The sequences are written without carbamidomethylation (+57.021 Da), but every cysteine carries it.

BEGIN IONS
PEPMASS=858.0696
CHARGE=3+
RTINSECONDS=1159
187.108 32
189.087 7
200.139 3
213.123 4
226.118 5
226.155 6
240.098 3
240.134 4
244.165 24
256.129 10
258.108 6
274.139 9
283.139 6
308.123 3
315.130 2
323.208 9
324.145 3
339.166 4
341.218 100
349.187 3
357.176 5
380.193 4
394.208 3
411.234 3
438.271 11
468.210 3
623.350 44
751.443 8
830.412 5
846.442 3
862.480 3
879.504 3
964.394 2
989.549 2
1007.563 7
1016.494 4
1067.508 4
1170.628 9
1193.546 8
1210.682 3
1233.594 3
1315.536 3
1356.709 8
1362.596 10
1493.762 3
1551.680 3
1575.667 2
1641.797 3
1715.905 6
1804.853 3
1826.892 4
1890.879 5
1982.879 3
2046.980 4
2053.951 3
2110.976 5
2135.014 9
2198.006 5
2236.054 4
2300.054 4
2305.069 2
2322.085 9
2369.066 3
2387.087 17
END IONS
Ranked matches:
1. SVSTSGYSYM[Oxidation]HWYQQKPGQPPK: high, 99%
Mass error: +0.7 ppm
Intensity explained: 72%
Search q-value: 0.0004
Precursor neutral mass: 2571.187 Da
Matched peaks:
y3 341.218
y6 623.350
b2 187.108
y2 244.165
b3-H2O 256.129
b3 274.139
y3-H2O 323.208
y10 1170.628
y20-CH4SO 2322.085
y11 1356.709
y7 751.443
y20++ 1193.546
y9 1007.563
int(ST) 189.087
int(PGQ) 283.139
y2-H2O 226.155
int(QP) 226.118
y18 2198.006
b4-H2O 357.176
y17 2110.976
y15 1890.879
y17-CH4SO 2046.980
int(PGQP) 380.193
y15-CH4SO 1826.892
y12 1493.762
y8 879.504
int(HW) 324.145
int(QKPG) 411.234
y16 2053.951
y8-NH3 862.480
y20-NH3 2369.066
int(SGY) 308.123

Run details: The digesting enzyme was trypsin. Instrument = Q Exactive.